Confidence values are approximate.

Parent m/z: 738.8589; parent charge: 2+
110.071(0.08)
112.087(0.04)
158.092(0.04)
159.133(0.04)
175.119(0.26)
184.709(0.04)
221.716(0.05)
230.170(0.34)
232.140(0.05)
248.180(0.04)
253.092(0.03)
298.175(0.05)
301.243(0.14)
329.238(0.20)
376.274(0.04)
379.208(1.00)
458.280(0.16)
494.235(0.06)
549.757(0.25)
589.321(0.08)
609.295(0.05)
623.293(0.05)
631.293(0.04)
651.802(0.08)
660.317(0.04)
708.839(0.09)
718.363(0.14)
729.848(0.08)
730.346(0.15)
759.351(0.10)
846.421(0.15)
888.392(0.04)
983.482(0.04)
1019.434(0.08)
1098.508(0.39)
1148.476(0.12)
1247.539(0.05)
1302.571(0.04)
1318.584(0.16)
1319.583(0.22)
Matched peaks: 175.119 is y(1) +R; 232.140 is y(2) +G; 379.208 is y(3) +F; 494.235 is y(4) +D; 631.293 is y(5) +H; 759.351 is y(6) +Q; 888.392 is y(7) +E; 1019.434 is y(8) +M; 1148.476 is y(9) +E; 329.238 is b(1) +(+229.16)-V; 458.280 is b(2) +E; 589.321 is b(3) +M; 718.363 is b(4) +E; 846.421 is b(5) +Q; 983.482 is b(6) +H; 1098.508 is b(7) +D; 549.757 is b(7)++; 623.293 is b(8)++ +F; 651.802 is b(9)++ +G; 158.092 is y(1)-NH3; 301.243 is a(1); 729.848 is p-H2O++; 730.346 is p-NH3++; 253.092 is internal-HD; 110.071 is Imm-H; 112.087 is Imm-R-NH3; 230.170 is cleaved tag
Proposed peptides:
#1 (+229.16)-VEMEQHDFGR (almost certain)
Precursor mass error: +0.2 ppm
Share of listed intensity explained: 82%
Backbone bonds with an ion: 9 of 9
From protein: AarF/ABC1/UbiB kinase family protein (DQK91_09495, A0A6P1ZI11)
Residues: 483-492
Organism: Oceanidesulfovibrio marinus

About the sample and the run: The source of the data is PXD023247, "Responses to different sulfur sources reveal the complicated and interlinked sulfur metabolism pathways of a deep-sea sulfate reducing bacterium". This one is from Oceanidesulfovibrio marinus. Conditions of this sample: run type: fraction series; strain: CS1; material: cells. Proteins were cut into peptides with trypsin. Tandem mass spectra were obtained on Q Exactive Plus by means of HCD fragmentation.